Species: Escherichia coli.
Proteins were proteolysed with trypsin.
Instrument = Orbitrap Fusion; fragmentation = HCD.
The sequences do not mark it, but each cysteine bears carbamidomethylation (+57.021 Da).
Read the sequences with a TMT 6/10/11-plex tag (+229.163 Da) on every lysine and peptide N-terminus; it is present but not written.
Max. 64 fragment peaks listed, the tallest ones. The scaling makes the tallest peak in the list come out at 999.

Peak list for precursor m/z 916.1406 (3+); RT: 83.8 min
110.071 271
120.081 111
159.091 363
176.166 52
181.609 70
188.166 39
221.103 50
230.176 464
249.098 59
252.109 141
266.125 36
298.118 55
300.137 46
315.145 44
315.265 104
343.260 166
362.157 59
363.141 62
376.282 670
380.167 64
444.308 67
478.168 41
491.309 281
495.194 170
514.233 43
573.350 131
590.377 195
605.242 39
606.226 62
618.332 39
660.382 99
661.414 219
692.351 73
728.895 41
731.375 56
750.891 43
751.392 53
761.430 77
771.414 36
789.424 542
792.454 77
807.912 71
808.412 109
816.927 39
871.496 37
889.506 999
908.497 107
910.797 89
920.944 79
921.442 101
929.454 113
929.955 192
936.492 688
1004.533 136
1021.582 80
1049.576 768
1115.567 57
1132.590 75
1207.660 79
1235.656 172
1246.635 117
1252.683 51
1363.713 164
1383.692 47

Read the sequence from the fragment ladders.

Taking the precursor at m/z 916.1406 with its charge of 3+, we get a neutral mass of 2745.400 Da.

From the C-terminus, the y series, with water plus one proton (19.018) as its origin:
y1 376.282: +357.264 = K(+229.16)
y2 491.309: +115.027 = D
y3 590.377: +99.068 = V
y4 661.414: +71.037 = A
y5 792.454: +131.040 = M
y6 889.506: +97.052 = P
y7 1004.533: +115.027 = D
y8 1132.590: +128.057 = Q
y9 1246.635: +114.045 = N
y10 1383.692: +137.057 = H
Intact peptide (MH+) less the final y ion: 1362.72 = a gap (residues unknown)

b ions in order from the N-terminus, measured from a proton (1.007):
b1 343.260: +342.253 = L/I with the terminal +229.16
b2 444.308: +101.048 = T
b3 573.350: +129.042 = E
b4 660.382: +87.032 = S
b5 789.424: +129.042 = E
b6 936.492: +147.068 = F
b7 1049.576: +113.084 = L/I
b8 1235.656: +186.080 = W
b9 1363.713: +128.057 = Q

We match the spectrum to ITESEFLWQHNQDPMAVDK, calculated mass 2745.384 Da. Telling L from I takes more than these masses.

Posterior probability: 0.99
Annotation: 376.282 is y1, 491.309 is y2, 590.377 is y3, 661.414 is y4, 792.454 is y5, 889.506 is y6, 1004.533 is y7, 1132.590 is y8, 1246.635 is y9, 1383.692 is y10, 692.351 is y10(2+), 343.260 is b1, 444.308 is b2, 573.350 is b3, 660.382 is b4, 789.424 is b5, 936.492 is b6, 1049.576 is b7, 1235.656 is b8, 1363.713 is b9, 750.891 is b10(2+), 807.912 is b11(2+), 929.454 is b13(2+), 871.496 is y6-H2O, 1115.567 is y8-NH3, 771.414 is b5-H2O, 920.944 is b13-NH3(2+), 315.265 is a1, 761.430 is a5, 908.497 is a6, 1021.582 is a7, 1207.660 is a8, 252.109 is internal-HN, 266.125 is internal-QH, 300.137 is internal-PMA, 315.145 is internal-WQ, 380.167 is internal-QHN, 495.194 is internal-HNQD, 514.233 is internal-PMAVD, 110.071 is immonium H, 120.081 is immonium F, 159.091 is immonium W, 751.392 is b10(2+) M+1, 808.412 is b11(2+) M+1, 921.442 is b13-NH3(2+) M+1, 929.955 is b13(2+) M+1